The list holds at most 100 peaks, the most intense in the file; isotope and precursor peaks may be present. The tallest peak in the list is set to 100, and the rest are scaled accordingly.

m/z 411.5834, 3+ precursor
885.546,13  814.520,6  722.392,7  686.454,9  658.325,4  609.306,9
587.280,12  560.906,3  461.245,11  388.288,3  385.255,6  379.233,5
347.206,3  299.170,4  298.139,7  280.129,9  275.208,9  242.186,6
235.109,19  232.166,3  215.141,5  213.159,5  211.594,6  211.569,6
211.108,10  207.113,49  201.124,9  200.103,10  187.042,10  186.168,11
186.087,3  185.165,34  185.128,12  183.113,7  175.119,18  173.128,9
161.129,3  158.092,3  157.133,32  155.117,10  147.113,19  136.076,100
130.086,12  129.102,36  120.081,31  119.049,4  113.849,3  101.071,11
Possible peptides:
1. IAYAQANLLKK (99%)
Modifications: none; Error: -0.4 ppm; Bonds covered: 7 of 10; Protein match: Uncharacterized protein YtxK (ytxK, P37876); Protein positions: 159-169; Measured neutral mass: 1231.728 Da; Order not fixed by the main ion series: I1-A2, A6-L8
Peak assignments: 101.071 [immonium Q], 129.102 [y1-H2O], 130.086 [y1-NH3], 136.076 [immonium Y], 147.113 [y1], 157.133 [a2], 185.128 [b2], 275.208 [y2], 299.170 [int. ANL], 388.288 [y3], 686.454 [y6], 814.520 [y7], 885.546 [y8]

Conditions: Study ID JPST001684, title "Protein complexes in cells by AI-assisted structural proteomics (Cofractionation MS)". The sample comes from Bacillus subtilis subsp. subtilis str. 168. B. subtilis 168 cells crosslinked in cell with DSSO or untreated, lysed, native size-exclusion co-fractionation, trypsin digestion, C18 cleanup; label-free LC-MS/MS on Q Exactive HF with Ultimate 3000, 90 min gradient; MaxQuant peak lists. Conditions of this sample: strain: 168. Protein digestion was performed with trypsin.